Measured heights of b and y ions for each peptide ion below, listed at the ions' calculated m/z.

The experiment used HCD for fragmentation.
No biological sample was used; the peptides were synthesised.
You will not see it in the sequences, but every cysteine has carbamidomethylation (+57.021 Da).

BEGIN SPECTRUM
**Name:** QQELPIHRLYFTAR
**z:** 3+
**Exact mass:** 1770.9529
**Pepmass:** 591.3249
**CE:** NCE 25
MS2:
[175.119,6] [y1]
[257.124,4] [b2]
[463.764,5] [y7^2]
[494.272,3] [y4]
[499.251,2] [b4]
[532.293,11] [y8^2]
[588.835,5] [y9^2]
[637.362,100] [y10^2]
[657.336,2] [y5]
[693.904,16] [y11^2]
[758.425,41] [y12^2]
[770.420,3] [y6]
[822.454,7] [y13^2]
END SPECTRUM

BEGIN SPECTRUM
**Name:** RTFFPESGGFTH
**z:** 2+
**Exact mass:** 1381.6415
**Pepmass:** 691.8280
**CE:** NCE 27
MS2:
[156.077,100] [y1]
[257.124,38] [y2]
[258.156,1] [b2]
[389.698,1] [b6^2]
[404.193,5] [y3]
[405.224,4] [b3]
[433.214,1] [b7^2]
[461.214,4] [y4]
[461.725,1] [b8^2]
[490.235,3] [b9^2]
[518.236,6] [y5]
[552.293,27] [b4]
[563.769,2] [b10^2]
[605.268,13] [y6]
[614.293,7] [b11^2]
[649.346,2] [b5]
[734.310,1] [y7]
[778.388,13] [b6]
[831.363,17] [y8]
[865.420,5] [b7]
[922.442,4] [b8]
[978.432,3] [y9]
[979.463,15] [b9]
[1125.500,1] [y10]
[1126.532,29] [b10]
[1226.548,3] [y11]
[1227.579,58] [b11]
END SPECTRUM

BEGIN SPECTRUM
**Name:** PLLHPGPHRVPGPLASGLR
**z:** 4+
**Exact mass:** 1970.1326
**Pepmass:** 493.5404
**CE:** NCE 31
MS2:
[175.119,11] [y1]
[211.144,17] [b2]
[216.632,3] [y4^2]
[231.147,2] [b4^2]
[252.150,4] [y5^2]
[308.184,8] [b6^2]
[308.692,3] [y6^2]
[324.228,7] [b3]
[335.863,1] [b9^3]
[345.224,11] [y3]
[357.219,7] [y7^2]
[368.886,2] [b10^3]
[401.237,1] [b11^3]
[420.244,13] [b12^3]
[420.583,7] [y12^3]
[432.257,38] [y4]
[434.256,4] [y9^2]
[452.595,9] [b13^3]
[452.933,22] [y13^3]
[461.287,25] [b4]
[471.941,7] [y14^3]
[490.289,14] [b14^3]
[503.291,56] [b9^2]
[503.294,56] [y5]
[504.292,100] [y15^3]
[513.968,7] [b15^3]
[549.978,16] [y16^3]
[552.825,6] [b10^2]
[561.841,4] [y11^2]
[587.673,13] [y17^3]
[615.361,3] [b6]
[616.378,16] [y6]
[625.367,38] [y18^3]
[629.862,73] [b12^2]
[630.370,58] [y12^2]
[678.897,24] [y13^2]
[707.407,21] [y14^2]
[713.430,2] [y7]
[734.930,9] [b14^2]
[755.934,87] [y15^2]
[770.449,6] [b15^2]
[770.452,6] [y8]
[824.463,2] [y16^2]
[867.505,4] [y9]
END SPECTRUM

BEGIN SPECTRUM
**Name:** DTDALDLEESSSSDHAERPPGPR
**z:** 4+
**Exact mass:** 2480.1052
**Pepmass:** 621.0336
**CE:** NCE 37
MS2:
[175.119,8] [y1]
[217.082,27] [b2]
[332.109,38] [b3]
[339.518,3] [y9^3]
[340.204,4] [y6^2]
[403.146,20] [b4]
[435.881,4] [y12^3]
[440.243,5] [y8^2]
[464.892,2] [y13^3]
[493.903,2] [y14^3]
[508.773,100] [y9^2]
[516.230,4] [b5]
[523.299,30] [y5]
[566.286,6] [y10^2]
[609.802,10] [y11^2]
[653.318,25] [y12^2]
[679.400,6] [y6]
[696.834,42] [y13^2]
[740.350,72] [y14^2]
[804.872,66] [y15^2]
[869.393,54] [y16^2]
[879.480,2] [y8]
[925.935,21] [y17^2]
[983.448,25] [y18^2]
[1016.538,2] [y9]
END SPECTRUM

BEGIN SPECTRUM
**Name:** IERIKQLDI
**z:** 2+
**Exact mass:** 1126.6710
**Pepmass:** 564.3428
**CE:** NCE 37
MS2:
[132.102,32] [y1]
[247.129,43] [y2]
[384.740,43] [b6^2]
[399.235,55] [b3]
[441.282,33] [b7^2]
[498.795,22] [b8^2]
[507.801,20] [y8^2]
[512.319,24] [b4]
[640.414,100] [b5]
[768.473,83] [b6]
[881.557,16] [b7]
[996.584,24] [b8]
[1014.594,16] [y8]
END SPECTRUM

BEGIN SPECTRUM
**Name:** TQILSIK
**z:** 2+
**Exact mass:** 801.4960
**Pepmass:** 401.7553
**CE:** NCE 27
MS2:
[147.113,14] [y1]
[230.114,56] [b2]
[230.660,1] [y4^2]
[260.197,11] [y2]
[343.198,7] [b3]
[347.229,29] [y3]
[351.231,2] [y6^2]
[456.282,1] [b4]
[460.313,32] [y4]
[543.314,1] [b5]
[573.397,100] [y5]
[701.456,12] [y6]
END SPECTRUM

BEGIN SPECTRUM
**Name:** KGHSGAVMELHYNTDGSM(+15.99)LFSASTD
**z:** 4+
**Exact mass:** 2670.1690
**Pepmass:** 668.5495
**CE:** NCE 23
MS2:
[134.045,59] [y1]
[235.092,68] [y2]
[322.124,10] [y3]
[480.194,10] [y5]
[538.273,4] [b6]
[547.588,9] [b15^3]
[566.595,5] [b16^3]
[574.287,10] [b11^2]
[595.606,11] [b17^3]
[627.262,9] [y6]
[644.617,22] [b18^3]
[655.819,6] [b12^2]
[682.312,35] [b19^3]
[712.841,5] [b13^2]
[731.335,14] [b20^3]
[740.346,6] [y7]
[760.346,20] [b21^3]
[763.364,8] [b14^2]
[813.035,8] [b23^3]
[820.878,18] [b15^2]
[849.389,21] [b16^2]
[892.905,38] [b17^2]
[966.422,100] [b18^2]
[1022.964,56] [b19^2]
[1096.499,8] [b20^2]
END SPECTRUM

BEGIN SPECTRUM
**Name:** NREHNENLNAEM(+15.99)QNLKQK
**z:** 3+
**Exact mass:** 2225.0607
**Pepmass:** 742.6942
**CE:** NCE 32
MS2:
[147.113,26] [y1]
[275.171,19] [y2]
[326.152,33] [b5^2]
[390.673,17] [b6^2]
[403.266,26] [y3]
[447.694,100] [b7^2]
[453.247,19] [y7^2]
[504.236,45] [b8^2]
[537.253,25] [b4]
[561.258,68] [b9^2]
[596.776,23] [b10^2]
[651.296,20] [b5]
[661.298,21] [b11^2]
[734.815,21] [b12^2]
[905.487,24] [y7]
[1105.567,19] [y9]
[1121.508,19] [b9]
[1192.545,19] [b10]
END SPECTRUM

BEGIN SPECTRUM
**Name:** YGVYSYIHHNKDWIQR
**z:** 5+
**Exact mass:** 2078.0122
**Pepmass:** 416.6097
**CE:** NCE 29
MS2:
[175.119,17] [y1]
[221.092,20] [b2]
[320.160,11] [b3]
[366.193,2] [y8^3]
[411.879,10] [y9^3]
[416.262,100] [y3]
[449.574,4] [y10^3]
[480.257,4] [y7^2]
[503.928,4] [y11^3]
[532.939,2] [y12^3]
[548.786,20] [y8^2]
[602.341,21] [y4]
[617.315,14] [y9^2]
[673.857,4] [y10^2]
[717.368,17] [y5]
[798.905,2] [y12^2]
[845.463,4] [y6]
[959.506,8] [y7]
[1096.565,4] [y8]
END SPECTRUM

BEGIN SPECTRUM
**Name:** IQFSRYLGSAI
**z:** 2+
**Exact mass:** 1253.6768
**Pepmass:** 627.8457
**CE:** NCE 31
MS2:
[132.102,24] [y1]
[203.139,18] [y2]
[242.150,50] [b2]
[483.264,3] [b8^2]
[562.298,12] [b10^2]
[632.352,7] [b5]
[795.415,11] [b6]
[866.473,19] [y8]
[908.499,17] [b7]
[965.520,16] [b8]
[1013.541,100] [y9]
[1052.552,19] [b9]
[1123.589,17] [b10]
[1141.600,8] [y10]
END SPECTRUM

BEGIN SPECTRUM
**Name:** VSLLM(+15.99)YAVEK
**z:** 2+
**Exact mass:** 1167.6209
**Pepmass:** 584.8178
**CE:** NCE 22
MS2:
[147.113,12] [y1]
[187.108,35] [b2]
[276.155,17] [y2]
[300.192,19] [b3]
[375.224,14] [y3]
[378.683,1] [y6^2]
[413.276,14] [b4]
[435.225,14] [y7^2]
[446.261,11] [y4]
[491.768,100] [y8^2]
[535.284,40] [y9^2]
[560.311,8] [b5]
[609.324,31] [y5]
[723.375,4] [b6]
[756.360,73] [y6]
[794.412,8] [b7]
[869.444,76] [y7]
[893.480,8] [b8]
[982.528,50] [y8]
[1022.523,6] [b9]
[1069.560,40] [y9]
END SPECTRUM

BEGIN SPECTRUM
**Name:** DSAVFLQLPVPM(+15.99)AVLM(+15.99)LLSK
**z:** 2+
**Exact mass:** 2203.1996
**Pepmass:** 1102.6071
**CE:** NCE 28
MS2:
[147.113,3] [y1]
[234.145,5] [y2]
[274.103,9] [b3]
[347.229,2] [y3]
[373.172,28] [b4]
[460.313,2] [y4]
[520.240,21] [b5]
[607.348,3] [y5]
[633.324,24] [b6]
[665.877,5] [y12^2]
[720.432,3] [y6]
[722.419,2] [y13^2]
[761.383,17] [b7]
[874.467,34] [b8]
[1134.626,32] [y10]
[1330.747,100] [y12]
[1443.831,19] [y13]
[1571.890,5] [y14]
END SPECTRUM

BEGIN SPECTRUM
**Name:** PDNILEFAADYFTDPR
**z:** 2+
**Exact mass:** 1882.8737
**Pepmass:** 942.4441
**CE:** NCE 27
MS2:
[175.119,7] [y1]
[213.087,6] [b2]
[272.172,100] [y2]
[327.130,33] [b3]
[440.214,28] [b4]
[553.298,8] [b5]
[635.315,5] [y5]
[682.341,8] [b6]
[779.383,2] [y13^2]
[798.378,11] [y6]
[829.409,7] [b7]
[900.446,7] [b8]
[913.405,6] [y7]
[971.483,2] [b9]
[984.442,16] [y8]
[1055.479,21] [y9]
[1086.510,5] [b10]
[1202.548,31] [y10]
[1331.590,27] [y11]
[1444.674,26] [y12]
[1557.758,2] [y13]
[1612.717,5] [b14]
END SPECTRUM

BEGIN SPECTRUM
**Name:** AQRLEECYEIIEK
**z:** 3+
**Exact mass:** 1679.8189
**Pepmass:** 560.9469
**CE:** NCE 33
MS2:
[147.113,85] [y1]
[276.155,49] [y2]
[299.669,10] [b5^2]
[356.204,41] [b3]
[389.239,63] [y3]
[502.324,50] [y4]
[598.331,68] [b5]
[631.366,68] [y5]
[727.373,100] [b6]
[741.369,16] [y11^2]
[794.429,68] [y6]
[887.404,22] [b7]
[954.460,21] [y7]
END SPECTRUM